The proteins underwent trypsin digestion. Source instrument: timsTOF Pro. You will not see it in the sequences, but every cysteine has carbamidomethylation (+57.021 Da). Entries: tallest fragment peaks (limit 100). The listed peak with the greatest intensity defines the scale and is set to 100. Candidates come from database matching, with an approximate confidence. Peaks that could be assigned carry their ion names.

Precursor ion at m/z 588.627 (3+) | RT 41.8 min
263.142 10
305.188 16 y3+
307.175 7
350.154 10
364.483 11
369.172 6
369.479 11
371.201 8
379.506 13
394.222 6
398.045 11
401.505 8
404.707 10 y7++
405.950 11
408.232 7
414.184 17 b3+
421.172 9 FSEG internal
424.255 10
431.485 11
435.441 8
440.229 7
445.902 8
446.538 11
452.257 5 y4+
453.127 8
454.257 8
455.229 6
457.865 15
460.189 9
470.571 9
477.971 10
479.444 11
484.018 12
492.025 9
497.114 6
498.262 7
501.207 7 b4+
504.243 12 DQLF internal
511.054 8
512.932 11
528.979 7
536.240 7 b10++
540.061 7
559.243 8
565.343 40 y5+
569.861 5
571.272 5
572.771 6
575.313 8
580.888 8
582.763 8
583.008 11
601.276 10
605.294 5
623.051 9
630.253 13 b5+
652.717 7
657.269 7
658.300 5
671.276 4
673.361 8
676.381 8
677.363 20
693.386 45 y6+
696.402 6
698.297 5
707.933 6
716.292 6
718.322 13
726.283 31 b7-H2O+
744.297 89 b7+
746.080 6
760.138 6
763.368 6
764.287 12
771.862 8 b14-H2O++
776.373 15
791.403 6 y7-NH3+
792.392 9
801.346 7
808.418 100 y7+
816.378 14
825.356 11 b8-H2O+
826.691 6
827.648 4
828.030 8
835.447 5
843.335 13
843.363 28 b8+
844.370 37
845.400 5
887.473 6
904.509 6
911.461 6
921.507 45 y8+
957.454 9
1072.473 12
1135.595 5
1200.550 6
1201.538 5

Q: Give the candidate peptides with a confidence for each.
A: EHFSEGGVLDQLFTGK
Confidence: confident